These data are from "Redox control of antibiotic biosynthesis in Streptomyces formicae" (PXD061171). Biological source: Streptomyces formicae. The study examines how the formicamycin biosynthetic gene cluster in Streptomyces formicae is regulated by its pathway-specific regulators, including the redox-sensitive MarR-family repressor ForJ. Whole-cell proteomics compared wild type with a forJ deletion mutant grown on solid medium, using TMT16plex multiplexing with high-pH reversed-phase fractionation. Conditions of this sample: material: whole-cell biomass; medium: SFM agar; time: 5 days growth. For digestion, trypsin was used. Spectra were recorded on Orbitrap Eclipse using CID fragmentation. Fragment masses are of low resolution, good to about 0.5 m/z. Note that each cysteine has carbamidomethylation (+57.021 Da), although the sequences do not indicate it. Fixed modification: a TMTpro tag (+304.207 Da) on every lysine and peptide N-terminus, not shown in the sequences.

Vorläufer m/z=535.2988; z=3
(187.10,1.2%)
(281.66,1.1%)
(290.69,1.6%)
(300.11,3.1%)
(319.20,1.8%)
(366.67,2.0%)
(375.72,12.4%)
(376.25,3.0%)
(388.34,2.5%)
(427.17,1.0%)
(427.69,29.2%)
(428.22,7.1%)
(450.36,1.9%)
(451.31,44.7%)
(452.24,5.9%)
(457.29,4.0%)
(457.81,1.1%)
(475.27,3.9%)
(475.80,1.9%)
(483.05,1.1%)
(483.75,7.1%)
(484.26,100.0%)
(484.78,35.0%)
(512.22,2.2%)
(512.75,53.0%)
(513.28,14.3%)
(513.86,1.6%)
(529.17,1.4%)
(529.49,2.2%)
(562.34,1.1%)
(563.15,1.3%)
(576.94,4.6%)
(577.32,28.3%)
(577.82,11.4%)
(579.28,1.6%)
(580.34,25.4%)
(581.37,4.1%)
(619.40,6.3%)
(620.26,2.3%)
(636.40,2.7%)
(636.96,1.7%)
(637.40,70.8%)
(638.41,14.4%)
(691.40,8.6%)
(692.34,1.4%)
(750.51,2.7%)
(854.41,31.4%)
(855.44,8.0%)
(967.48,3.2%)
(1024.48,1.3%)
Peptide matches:
1. DAEAYLGEK, 0.99
Modifications: only the fixed ones; Molecular formula: C59[13C]14H116N12[15N]4O23; Monoisotopic mass: 1602.8750 Da; Mass error: -0.3 ppm; Bonds covered: 5 of 8; Protein match: Chaperone protein DnaK (dnaK, A0A291QBS4); Residues: 102-110
Fragment annotation:
mz,ion
484.26,b6++
637.40,y3
512.75,b7++
451.31,y1
854.41,b5
427.69,b5++
577.32,b8++
580.34,y2
638.41,y3 isotope
375.72,y4++
691.40,b4
855.44,b5 isotope
483.75,y6-H2O++
619.40,y3-H2O
452.24,y1 isotope
581.37,y2 isotope
457.29,y5++
475.27,b6-H2O++
967.48,b6
750.51,y4
529.49,precursor-H2O+++
692.34,b4 isotope
1024.48,b7